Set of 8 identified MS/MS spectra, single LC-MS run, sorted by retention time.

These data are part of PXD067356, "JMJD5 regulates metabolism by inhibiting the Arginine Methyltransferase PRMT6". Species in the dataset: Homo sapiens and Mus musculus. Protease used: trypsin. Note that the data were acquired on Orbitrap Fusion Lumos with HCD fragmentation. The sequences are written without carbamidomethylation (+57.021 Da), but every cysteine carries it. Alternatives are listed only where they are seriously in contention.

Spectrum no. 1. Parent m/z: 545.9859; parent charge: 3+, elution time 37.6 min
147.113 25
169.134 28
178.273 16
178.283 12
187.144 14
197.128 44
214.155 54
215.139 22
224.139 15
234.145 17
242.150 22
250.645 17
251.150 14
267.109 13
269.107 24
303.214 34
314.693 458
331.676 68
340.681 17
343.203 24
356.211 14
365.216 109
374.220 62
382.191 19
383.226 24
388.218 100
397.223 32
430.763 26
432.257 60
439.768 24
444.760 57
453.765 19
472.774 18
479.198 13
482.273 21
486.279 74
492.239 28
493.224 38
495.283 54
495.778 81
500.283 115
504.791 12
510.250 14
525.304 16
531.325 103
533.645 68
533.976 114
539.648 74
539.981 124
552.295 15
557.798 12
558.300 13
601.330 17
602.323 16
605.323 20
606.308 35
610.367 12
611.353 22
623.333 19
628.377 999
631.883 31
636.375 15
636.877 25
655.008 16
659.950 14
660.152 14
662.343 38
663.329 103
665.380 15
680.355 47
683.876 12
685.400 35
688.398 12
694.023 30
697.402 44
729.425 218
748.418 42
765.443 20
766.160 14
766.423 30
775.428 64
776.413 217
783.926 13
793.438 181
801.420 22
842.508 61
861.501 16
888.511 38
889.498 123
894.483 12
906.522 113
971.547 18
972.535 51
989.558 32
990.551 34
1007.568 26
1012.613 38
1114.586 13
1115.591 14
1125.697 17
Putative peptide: QLMHLGLLTPVERK isolated at M+1, high
Modified residues: none; Order taken from the database: Q1-L2
Fragment matches: y5 (628.38), y5++ (314.69), y6 (729.43), b7-NH3 (776.41), b7 (793.44), precursor-NH3+++ (539.98), b8-NH3 (889.50), b8 (906.52), y6++ (365.22), b6-NH3 (663.33), y4 (531.33), b7-H2O++ (388.22), b9-NH3++ (495.78), precursor-H2O+++ (539.65), b6-H2O++ (331.68), b7-H2O (775.43), y7 (842.51), y3 (432.26), b8-H2O++ (444.76), a2 (214.16), b9-H2O++ (495.28), b6 (680.36), int(PV) (197.13), y12++ (697.40), b4-NH3 (493.22), b8-H2O (888.51), b6-H2O (662.34), y9 (1012.61), b5-NH3 (606.31), b9-NH3 (990.55), y2 (303.21), b7++ (397.22), b9-H2O (989.56), y11++ (631.88), b4-H2O (492.24), int(PV-CO) (169.13), b9 (1007.57), y1 (147.11), int(MH) (269.11), int(LT) (215.14), b2 (242.15), y5-NH3 (611.35), int(PVER) (482.27), a7 (765.44), b5-H2O (605.32), b8++ (453.77), int(LMH) (382.19), b5 (623.33), y10 (1125.70), b6++ (340.68), b2-H2O (224.14), b4 (510.25), y6-H2O++ (356.21), int(HL) (251.15), int(LT-CO) (187.14), y5-H2O (610.37), y12-H2O++ (688.40)

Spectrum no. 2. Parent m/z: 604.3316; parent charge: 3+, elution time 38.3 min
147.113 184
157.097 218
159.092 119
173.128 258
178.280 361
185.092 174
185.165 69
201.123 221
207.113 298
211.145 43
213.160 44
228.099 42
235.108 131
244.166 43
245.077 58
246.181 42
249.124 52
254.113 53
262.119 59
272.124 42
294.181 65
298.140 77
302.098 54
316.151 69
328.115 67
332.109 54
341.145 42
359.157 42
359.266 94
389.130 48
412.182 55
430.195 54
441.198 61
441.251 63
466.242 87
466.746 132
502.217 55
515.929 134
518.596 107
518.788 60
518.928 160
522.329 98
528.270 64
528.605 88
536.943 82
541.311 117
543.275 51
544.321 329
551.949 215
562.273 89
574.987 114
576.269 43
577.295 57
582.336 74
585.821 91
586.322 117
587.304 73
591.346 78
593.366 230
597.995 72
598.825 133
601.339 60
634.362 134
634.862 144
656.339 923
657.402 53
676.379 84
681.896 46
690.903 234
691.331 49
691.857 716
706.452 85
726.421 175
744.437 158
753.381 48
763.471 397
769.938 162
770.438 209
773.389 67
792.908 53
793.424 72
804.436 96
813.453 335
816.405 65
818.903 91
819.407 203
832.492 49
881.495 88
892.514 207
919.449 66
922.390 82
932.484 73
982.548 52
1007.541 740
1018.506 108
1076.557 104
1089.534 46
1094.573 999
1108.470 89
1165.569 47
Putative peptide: SPSSALSSVLHSIPSGRK isolated at M+1, high
Modified residues: none; Order taken from the database: S7-V9, P14-R17
Fragment matches: y16++ (813.45), y5 (544.32), y13++ (690.90), a2 (157.10), y15++ isotope (770.44), y1 (147.11), y14++ (726.42), b2 (185.09), y15++ (769.94), y7 (744.44), y12++ isotope (634.86), y12++ (634.36), y17+++ (574.99), y8 (881.50), y11-NH3++ (582.34), precursor-H2O+++ (598.00), b9 (816.41), y8++ (441.25), b12++ (577.30), b5-H2O (412.18), b5 (430.20), b3-H2O (254.11), y6 (657.40), b6 (543.28), y13-H2O++ (681.90), b3 (272.12), b4-H2O (341.15), b4 (359.16)

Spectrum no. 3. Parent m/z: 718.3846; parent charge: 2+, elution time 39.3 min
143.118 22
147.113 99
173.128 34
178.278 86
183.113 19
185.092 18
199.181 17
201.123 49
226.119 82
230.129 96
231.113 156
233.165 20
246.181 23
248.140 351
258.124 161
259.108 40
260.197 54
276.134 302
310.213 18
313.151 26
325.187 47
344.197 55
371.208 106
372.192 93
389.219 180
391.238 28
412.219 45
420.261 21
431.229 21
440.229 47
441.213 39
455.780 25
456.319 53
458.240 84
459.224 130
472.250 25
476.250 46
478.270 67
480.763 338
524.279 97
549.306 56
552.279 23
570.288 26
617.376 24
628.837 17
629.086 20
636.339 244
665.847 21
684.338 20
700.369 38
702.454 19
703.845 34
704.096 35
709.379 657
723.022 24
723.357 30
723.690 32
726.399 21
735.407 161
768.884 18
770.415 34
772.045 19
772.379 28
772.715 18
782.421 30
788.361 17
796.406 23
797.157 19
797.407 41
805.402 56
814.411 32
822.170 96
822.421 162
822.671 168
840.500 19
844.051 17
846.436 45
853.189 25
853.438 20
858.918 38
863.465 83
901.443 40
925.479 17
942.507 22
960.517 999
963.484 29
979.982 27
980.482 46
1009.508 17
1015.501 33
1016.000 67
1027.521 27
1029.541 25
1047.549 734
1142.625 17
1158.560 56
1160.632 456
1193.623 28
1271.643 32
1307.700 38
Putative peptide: QFISPQVSASMLK, high
Modified residues: none; Mass error: +0.4 ppm; Order taken from the database: none
Fragment matches: y9 (960.52), y10 (1047.55), precursor-H2O++ (709.38), y11 (1160.63), a2 (248.14), y9++ (480.76), b2 (276.13), y6 (636.34), b3 (389.22), b2-H2O (258.12), y7 (735.41), b4-NH3 (459.22), b3-H2O (371.21), y1 (147.11), y10++ (524.28), b3-NH3 (372.19), b4-H2O (458.24), y8 (863.47), int(PQ) (226.12), y4 (478.27), y5 (549.31), b11-H2O (1158.56), y2 (260.20), int(IS) (201.12), int(PQV) (325.19), b4 (476.25), y8-NH3 (846.44), int(SPQV) (412.22), b2-NH3 (259.11), y12 (1307.70), int(IS-CO) (173.13), b12-H2O (1271.64), b7-H2O (782.42), y3 (391.24), b10-H2O (1027.52), int(SPQ) (313.15), int(PQVSAS) (570.29), y10-H2O (1029.54), y9-NH3++ (472.25), y9-H2O (942.51), b6-NH3 (684.34), int(IS-H2O) (183.11), int(SP) (185.09), y11-H2O (1142.63)

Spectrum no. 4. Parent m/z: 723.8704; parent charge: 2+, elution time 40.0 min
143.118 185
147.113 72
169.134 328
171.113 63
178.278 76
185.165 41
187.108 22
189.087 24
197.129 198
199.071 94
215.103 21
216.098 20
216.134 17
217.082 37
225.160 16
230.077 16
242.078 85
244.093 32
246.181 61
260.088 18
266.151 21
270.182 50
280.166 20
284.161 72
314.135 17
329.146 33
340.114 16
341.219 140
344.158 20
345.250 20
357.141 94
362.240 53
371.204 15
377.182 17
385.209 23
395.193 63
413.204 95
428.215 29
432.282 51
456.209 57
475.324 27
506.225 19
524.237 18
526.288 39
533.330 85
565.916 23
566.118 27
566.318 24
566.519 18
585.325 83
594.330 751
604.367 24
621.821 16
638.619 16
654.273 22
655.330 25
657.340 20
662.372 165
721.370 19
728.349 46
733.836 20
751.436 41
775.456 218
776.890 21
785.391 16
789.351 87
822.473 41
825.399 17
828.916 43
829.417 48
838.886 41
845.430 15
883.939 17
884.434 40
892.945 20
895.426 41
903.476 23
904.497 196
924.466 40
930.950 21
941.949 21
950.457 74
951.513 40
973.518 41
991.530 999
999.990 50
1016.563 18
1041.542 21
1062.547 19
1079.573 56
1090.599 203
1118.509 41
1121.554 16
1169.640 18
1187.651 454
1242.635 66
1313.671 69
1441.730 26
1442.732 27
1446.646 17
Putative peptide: (+43.01)-SEPVSEIETSVVK, fairly high
Modified residues: carbamylation on the N-terminus; Mass error: +0.9 ppm; Order taken from the database: S1-E2
Fragment matches: y9 (991.53), y11++ (594.33), y11 (1187.65), int(PV-CO) (169.13), y7 (775.46), y10 (1090.60), int(PV) (197.13), y8 (904.50), y6 (662.37), int(EPVS) (413.20), b3 (357.14), int(SE-H2O) (199.07), y5 (533.33), b2-H2O (242.08), y11-H2O++ (585.33), int(PVS) (284.16), y1 (147.11), y2 (246.18), b4 (456.21), y4 (432.28), y9-H2O (973.52), int(PVSEI) (526.29), int(SE) (217.08), a3 (329.15), a4 (428.22), int(PVSEIE) (655.33), int(TS) (189.09), int(VS) (187.11), b6-H2O (654.27), int(PVS-H2O) (266.15), y3 (345.25), b2 (260.09), y11-H2O (1169.64)

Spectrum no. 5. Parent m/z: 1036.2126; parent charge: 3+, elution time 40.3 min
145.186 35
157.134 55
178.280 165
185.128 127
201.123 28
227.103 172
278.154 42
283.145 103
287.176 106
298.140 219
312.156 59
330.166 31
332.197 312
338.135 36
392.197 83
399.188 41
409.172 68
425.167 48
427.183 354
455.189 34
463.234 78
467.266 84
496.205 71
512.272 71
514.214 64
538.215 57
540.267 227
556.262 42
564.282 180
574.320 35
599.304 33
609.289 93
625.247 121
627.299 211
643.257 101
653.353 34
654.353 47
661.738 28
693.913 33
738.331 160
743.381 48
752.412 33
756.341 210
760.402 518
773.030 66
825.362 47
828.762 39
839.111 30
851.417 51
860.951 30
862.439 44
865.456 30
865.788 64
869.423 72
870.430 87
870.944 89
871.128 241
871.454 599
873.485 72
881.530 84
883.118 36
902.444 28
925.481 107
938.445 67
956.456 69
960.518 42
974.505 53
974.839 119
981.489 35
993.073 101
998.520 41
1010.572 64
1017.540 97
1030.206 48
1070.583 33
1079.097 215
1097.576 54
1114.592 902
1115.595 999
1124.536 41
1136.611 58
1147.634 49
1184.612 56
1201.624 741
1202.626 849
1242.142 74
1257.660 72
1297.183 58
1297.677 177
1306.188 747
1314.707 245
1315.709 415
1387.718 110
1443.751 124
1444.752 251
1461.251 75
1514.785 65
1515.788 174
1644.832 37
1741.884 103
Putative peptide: LAFYPNQDGDILRDQVLHEHIQRLSK isolated at M+1, fairly high
Modified residues: none; Order taken from the database: L1-A2, N6-Q7, G9-D10, I11-L17, H20-K26
Fragment matches: y22++ (1306.19), b3 (332.20), y18++ (1079.10), y22-NH3++ (1297.68), b2 (185.13), y24+++ isotope (974.84), y23++ (1387.72), y23+++ (925.48), y16++ (993.07), y7 (881.53), y24++ (1461.25), y21++ (1257.66), y8 (1010.57), y22-H2O++ (1297.18), y19++ (1136.61), a2 (157.13), y24+++ (974.51), y9 (1147.63), precursor-NH3+++ (1030.21), b13-H2O++ (743.38), y9++ (574.32), y18-NH3++ (1070.58)

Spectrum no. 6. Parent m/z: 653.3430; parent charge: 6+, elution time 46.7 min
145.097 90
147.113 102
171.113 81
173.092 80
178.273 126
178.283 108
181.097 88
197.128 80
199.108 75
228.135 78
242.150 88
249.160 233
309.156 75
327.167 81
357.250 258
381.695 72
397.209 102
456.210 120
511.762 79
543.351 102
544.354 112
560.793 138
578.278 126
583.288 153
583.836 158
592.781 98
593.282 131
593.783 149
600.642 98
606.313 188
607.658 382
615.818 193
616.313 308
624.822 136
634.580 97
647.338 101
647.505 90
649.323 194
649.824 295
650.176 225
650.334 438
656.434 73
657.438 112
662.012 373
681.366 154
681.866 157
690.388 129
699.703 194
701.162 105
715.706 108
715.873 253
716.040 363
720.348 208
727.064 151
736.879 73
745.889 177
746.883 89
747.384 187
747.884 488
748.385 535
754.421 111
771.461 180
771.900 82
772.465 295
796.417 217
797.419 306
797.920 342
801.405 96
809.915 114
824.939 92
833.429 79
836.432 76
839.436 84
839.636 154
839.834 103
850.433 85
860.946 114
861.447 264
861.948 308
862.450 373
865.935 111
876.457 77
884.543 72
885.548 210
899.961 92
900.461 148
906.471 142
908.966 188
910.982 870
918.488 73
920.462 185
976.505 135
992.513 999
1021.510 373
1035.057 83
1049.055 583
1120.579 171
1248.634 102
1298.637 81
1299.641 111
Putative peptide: TALWHRLQGRPFVEEYIPTQEIQVTSIHWSYK isolated at M+2, high
Modified residues: none; Order taken from the database: T1-A2, L3-E15, P18-T19, S30-Y31
Fragment matches: b16++ (992.51), b15++ (910.98), b17++ (1049.06), b6-NH3 (748.39), b15+++ (607.66), b16+++ (662.01), y8 (1021.51), y10-NH3++ (616.31), precursor-NH3^6 (650.18), y5 (720.35), b17+++ (699.70), y10-H2O++ (615.82), y15+++ (606.31), y15++ (908.97), y7 (920.46), y12++ (745.89), y9 (1120.58), y11++ isotope (681.87), y11++ (681.37), y4 (583.29), y15-H2O++ isotope (900.46), y9++ (560.79), y10++ (624.82), int(PTQE) (456.21), y13++ (809.92), y1 (147.11), y3 (397.21), y10 (1248.63), y13-NH3++ (801.41), y15-H2O++ (899.96), a2 (145.10), int(LQ) (242.15), int(PTQ) (327.17), b2 (173.09), y6 (833.43), int(QV) (228.14), int(PTQ-H2O) (309.16), y3++ (199.11), y12-H2O++ (736.88)

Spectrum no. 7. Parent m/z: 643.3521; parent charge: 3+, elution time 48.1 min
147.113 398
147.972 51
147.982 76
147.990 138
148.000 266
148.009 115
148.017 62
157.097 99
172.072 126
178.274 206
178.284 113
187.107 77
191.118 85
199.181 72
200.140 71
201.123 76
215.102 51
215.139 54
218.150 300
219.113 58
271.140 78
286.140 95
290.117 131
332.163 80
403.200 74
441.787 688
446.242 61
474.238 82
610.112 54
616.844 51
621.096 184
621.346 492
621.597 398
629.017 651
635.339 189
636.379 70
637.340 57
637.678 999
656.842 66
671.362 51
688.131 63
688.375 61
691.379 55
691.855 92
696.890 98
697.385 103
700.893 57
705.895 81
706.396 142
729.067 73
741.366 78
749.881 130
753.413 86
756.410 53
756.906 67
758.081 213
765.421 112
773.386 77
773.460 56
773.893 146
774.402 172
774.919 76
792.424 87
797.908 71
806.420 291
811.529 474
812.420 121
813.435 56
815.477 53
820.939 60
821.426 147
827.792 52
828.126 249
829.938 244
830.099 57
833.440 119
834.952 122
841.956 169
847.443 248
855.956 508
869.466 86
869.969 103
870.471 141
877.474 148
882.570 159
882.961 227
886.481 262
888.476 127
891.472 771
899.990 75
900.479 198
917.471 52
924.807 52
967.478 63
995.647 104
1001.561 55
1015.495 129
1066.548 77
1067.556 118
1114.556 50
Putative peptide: (+43.01)-LIEEETARRVEELVAK, fairly high
Modified residues: carbamylation on the N-terminus; Mass error: -1.5 ppm; Order taken from the database: T6-E12
Fragment matches: precursor-NH3+++ (637.68), b15++ (891.47), b14++ (855.96), y1 (147.11), y2 (218.15), b13++ (806.42), y15++ (886.48), b14-NH3++ (847.44), y14++ (829.94), b15-NH3++ (882.96), y15-H2O++ (877.47), y14-NH3++ (821.43), b12++ (749.88), y13++ (765.42), b1 (157.10), b12-NH3++ (741.37), y2-NH3 (201.12), b13-NH3++ (797.91), y2-H2O (200.14), y11++ (636.38), y13-NH3++ (756.91), b8-H2O (967.48), y14-H2O++ (820.94), y12++ (700.89), y13-H2O++ (756.41), y6-NH3 (671.36)

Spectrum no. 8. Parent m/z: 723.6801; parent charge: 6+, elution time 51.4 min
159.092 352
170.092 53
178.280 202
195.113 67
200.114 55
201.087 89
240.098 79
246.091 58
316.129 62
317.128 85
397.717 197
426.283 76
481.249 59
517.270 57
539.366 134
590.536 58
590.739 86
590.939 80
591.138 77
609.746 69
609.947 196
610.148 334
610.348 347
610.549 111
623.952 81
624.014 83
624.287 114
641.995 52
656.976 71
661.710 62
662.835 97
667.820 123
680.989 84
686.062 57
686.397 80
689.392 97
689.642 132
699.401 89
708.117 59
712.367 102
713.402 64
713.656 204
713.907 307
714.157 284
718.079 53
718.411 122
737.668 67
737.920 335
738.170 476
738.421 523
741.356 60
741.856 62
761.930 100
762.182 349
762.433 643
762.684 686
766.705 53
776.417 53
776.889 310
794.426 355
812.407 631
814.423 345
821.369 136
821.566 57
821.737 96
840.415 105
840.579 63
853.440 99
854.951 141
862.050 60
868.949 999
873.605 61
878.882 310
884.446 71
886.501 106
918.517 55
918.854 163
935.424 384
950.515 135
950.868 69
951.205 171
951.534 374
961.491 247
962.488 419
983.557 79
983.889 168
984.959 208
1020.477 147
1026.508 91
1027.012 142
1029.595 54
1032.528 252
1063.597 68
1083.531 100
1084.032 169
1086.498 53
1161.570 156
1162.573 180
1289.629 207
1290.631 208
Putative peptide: GEVRPELGSRQDVEALWENMAVIDCFASDHAPHTLEEK isolated at M+1, fairly high
Modified residues: only the fixed ones; Order taken from the database: G1-D12, W17-E18, A27-A31, P32-K38
Fragment matches: b16++ (868.95), b15++ (812.41), y16++ (935.42), imm. W (159.09), b14++ (776.89), y15++ (878.88), y17++ (984.96), b19++ isotope (1084.03), y18++ (1020.48), b18++ isotope (1027.01), y14++ (821.37), y12++ (667.82), y16+++ isotope (624.29), b13++ (712.37), b19++ (1083.53), y7 (853.44), b12++ (662.84), b18++ (1026.51), int(NMA) (317.13), y16+++ (623.95), y17+++ (656.98), y13++ isotope (741.86), y13++ (741.36)